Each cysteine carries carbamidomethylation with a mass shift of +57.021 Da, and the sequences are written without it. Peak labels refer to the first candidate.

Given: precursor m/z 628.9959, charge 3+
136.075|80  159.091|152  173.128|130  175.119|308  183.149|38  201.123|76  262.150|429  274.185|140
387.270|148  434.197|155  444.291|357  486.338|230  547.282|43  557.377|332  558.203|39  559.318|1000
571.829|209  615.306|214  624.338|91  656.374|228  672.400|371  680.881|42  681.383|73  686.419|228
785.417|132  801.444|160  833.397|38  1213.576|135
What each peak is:
y1 175.119
y2 274.185
y4 444.291
y5 559.318
y6 672.400
y7 801.444
y11^2 615.306
b5 656.374
b10 1213.576
internal PSDEE 558.203
imm W 159.091
Peptide: LKDIWPSDEEIDAVVR, probability 90%
PTMs: none
Formula: C84H133N21O28
Theoretical neutral mass: 1883.9629 Da
Precursor mass error: +1.6 ppm
Cleavages seen: 7 of 15
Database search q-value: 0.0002
Protein: aconitate hydratase (acnA-II, Q88KF4)
Location: 554-569
Species: Pseudomonas putida
Observed mass: 1883.966 Da
Order not fixed by the main ion series: L1-W5, P6-E9, A13-V14

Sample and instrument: The sample comes from Pseudomonas putida KT2440. Sample details: strain: PaW85 (KT2440 isogenic); material: whole cells; genotype: wild type; medium: M9 glucose + casamino acids; time: mid-log phase. Peptides were produced with trypsin as the protease. The mass spectrometer used for acquisition was LTQ Orbitrap XL.